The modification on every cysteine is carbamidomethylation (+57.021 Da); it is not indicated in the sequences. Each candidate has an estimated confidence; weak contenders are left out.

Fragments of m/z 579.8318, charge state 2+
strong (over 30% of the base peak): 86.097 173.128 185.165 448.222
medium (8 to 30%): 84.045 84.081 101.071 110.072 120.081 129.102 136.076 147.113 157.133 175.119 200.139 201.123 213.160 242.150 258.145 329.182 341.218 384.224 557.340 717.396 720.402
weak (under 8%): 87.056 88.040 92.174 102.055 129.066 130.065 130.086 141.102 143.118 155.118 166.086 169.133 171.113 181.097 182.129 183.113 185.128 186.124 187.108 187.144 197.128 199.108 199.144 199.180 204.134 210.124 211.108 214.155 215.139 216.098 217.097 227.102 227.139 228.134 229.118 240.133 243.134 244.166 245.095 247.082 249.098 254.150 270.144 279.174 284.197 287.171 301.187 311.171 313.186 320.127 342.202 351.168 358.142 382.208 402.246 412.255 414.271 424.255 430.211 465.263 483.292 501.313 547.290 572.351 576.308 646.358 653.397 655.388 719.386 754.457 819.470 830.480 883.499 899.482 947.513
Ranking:
1) SLGAIAVVPM[Oxidation]GK (confidence 99%)
Modifications: oxidation on M10; Formula: C51H91N13O15S; Theoretical neutral mass: 1157.6478 Da; Matched intensity: 60%; Cleavages seen: 10 of 11; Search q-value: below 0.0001; Source protein: PTS system permease for N-acetylglucosamine and glucose (nagE, B6ERZ1); Location: 450-461; Species: Aliivibrio salmonicida; Order not fixed by the main ion series: S1-L2
Marked peaks: 86.097 imm L/I; 173.128 a_2; 448.222 y_4; 258.145 b_3; 201.123 b_2; 329.182 b_4; 101.071 int(GA-CO); 129.102 y_1-H2O; 384.224 y_4-CH4SO; 84.081 imm K-NH3; 157.133 int(AI-CO); 242.150 int(LGA); 147.113 y_1; 717.396 y_7; 547.290 y_5; 301.187 a_4; 311.171 b_4-H2O; 185.128 int(AI); 183.113 b_2-H2O; 245.095 int(PM[Oxidation]); 197.128 int(VP); 130.086 y_1-NH3; 143.118 int(LG-CO); 171.113 int(LG); 646.358 y_6; 430.211 y_4-H2O; 653.397 y_7-CH4SO; 169.133 int(VP-CO); 204.134 y_2; 483.292 y_5-CH4SO; 129.066 int(GA); 186.124 y_2-H2O; 284.197 int(IAV); 313.186 int(GAIA); 830.480 y_8; 199.144 int(VV); 424.255 b_5-H2O; 240.133 b_3-H2O; 351.168 y_3; 287.171 y_3-CH4SO; 187.108 y_2-NH3
Looks chimeric with: VLQVYPATIR (2+, m/z 580.35): 175.119 y_1; 213.160 b_2; 341.218 b_3; 557.340 y_5; 720.402 y_6; 819.470 y_7

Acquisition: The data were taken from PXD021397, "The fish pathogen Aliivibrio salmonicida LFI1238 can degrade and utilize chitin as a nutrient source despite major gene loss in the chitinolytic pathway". The biological material was derived from Aliivibrio salmonicida LFI1238. Experimental condition: strain: LFI1238; medium: minimal medium with 1% beta-chitin as sole carbon source; time: mid-exponential phase. Proteolytic enzyme: trypsin. Mass spectrometer: Q Exactive. Fragmentation method: HCD.